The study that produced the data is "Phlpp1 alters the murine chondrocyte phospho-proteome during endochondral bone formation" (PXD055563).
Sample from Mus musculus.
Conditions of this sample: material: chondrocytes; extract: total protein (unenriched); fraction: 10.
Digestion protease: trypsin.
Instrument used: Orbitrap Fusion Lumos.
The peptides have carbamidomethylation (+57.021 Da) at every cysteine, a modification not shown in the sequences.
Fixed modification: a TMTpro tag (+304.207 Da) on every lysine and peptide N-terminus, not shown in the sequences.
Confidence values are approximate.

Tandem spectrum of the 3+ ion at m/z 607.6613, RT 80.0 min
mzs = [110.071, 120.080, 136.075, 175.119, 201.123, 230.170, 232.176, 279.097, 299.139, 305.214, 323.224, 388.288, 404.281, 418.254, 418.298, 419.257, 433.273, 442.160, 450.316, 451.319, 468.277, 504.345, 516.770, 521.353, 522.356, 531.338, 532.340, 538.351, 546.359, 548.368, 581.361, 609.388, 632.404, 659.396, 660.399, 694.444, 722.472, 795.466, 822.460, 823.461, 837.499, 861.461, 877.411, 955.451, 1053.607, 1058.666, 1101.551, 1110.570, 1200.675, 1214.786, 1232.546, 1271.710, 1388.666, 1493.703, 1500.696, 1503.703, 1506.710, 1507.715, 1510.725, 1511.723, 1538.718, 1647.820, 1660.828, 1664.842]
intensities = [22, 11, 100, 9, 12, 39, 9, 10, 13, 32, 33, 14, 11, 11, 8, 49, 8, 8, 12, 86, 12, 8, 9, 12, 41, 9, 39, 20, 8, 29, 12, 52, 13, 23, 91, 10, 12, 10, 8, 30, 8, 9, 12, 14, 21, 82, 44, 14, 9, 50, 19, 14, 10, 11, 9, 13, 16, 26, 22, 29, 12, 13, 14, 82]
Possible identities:
1) QIQDAIDMEK with a sodium ion in place of a proton (+21.982 Da); the site is not settled	0.35
Neutral mass: 1819.962 Da
Matched peaks:
y1	451.319
whole tag	305.214
b7	1110.570
y6++	516.770
b1	433.273
b2	546.359